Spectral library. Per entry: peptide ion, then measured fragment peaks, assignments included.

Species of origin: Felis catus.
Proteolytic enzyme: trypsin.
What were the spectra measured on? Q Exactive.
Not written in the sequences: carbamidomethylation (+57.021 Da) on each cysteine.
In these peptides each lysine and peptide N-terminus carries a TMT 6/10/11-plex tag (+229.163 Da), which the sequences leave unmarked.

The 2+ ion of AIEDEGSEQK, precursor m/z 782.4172
110.072 11
173.150 6
175.157 7
188.160 12
229.167 3
230.170 100 cleaved tag
248.181 14
273.212 17 a1
301.208 35 b1
331.219 3
376.275 25 y1
386.300 6 a2
393.237 7
414.290 13 b2
494.282 3
504.334 13 y2
530.349 3
543.335 13 b3
626.315 3
633.376 3 y3
654.311 11
658.361 25 b4
671.344 9
750.377 13
754.375 11
773.421 10
777.433 12 y5
787.407 9 b5
906.473 16 y6
1021.494 13 y7
1032.495 3
1060.494 10 b8
1132.556 3
1150.538 8 y8
1188.558 3 b9
1263.626 8 y9
1334.656 7
1405.708 11
1406.714 20
1408.698 11
Certainty: 0.99

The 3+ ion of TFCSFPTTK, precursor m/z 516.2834
103.055 7
110.072 6
116.017 5
120.081 100 immonium F
133.043 5 immonium C(cam)
136.076 8
165.621 4
171.113 9 int. PT-CO
195.077 5
199.108 4 int. PT
225.649 5
230.170 36 cleaved tag
248.181 8
308.669 4
321.237 4
331.218 19 b1
338.215 6 y4^2
357.229 15
376.276 31 y1
475.346 3
477.324 23 y2
478.281 12 b2
489.360 3
495.315 4
529.318 4
542.349 5
547.308 13
578.372 23 y3
588.356 14
610.321 8 a3
638.316 19 b3
657.414 5 y4-H2O
659.348 3
675.423 30 y4
697.347 12
707.338 14 b4-H2O
725.349 22 b4
749.404 4
844.425 8 a5
872.414 4 b5
Certainty: 0.99

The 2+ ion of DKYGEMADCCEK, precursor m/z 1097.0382
100.103 3
138.055 17
156.123 4
159.133 5
173.149 3
176.160 8
186.076 3
188.160 4
204.087 3
229.167 4
230.170 100 cleaved tag
248.181 4
345.198 16 b1
376.276 28 y1
505.316 5 y2
665.355 4 y3
674.457 3 a2
702.454 9 b2
707.395 3 int. KYGE
825.380 41 y4
826.373 5
837.517 4 a3
865.508 9 b3
922.529 6 b4
924.940 37 y11^2
940.398 10 y5
1011.435 4 y6
1017.952 4
1023.576 5
1051.585 17 b5
1052.008 3
1088.010 9 prec-H2O^2
1088.534 16 prec-NH3^2
1142.470 11 y7
1328.520 11
1368.691 26 b8
1369.673 9
1491.597 7 y10
2035.873 4
Certainty: 0.99

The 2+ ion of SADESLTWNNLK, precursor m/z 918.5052
110.072 9
136.077 10
138.056 9
159.093 7 immonium W
169.134 11
175.119 17
175.158 8
188.159 13
197.130 10
230.170 100 cleaved tag
248.181 12
289.209 7 a1
317.203 10 b1
333.188 23
376.276 30 y1
386.261 12
489.364 11 y2
503.267 35 b3
602.373 6
603.405 14 y3
611.302 4
632.305 20 b4
717.436 8 y4
718.417 4
719.339 15 b5
745.385 12
773.921 4
774.420 7
804.433 8 a6
832.428 14 b6
844.459 12
903.526 9 y5
909.490 10 prec-H2O^2
909.990 20 prec-NH3^2
915.459 8 b7-H2O
933.472 10 b7
978.483 12
1234.579 9
1678.848 7
1679.849 10
Certainty: 0.90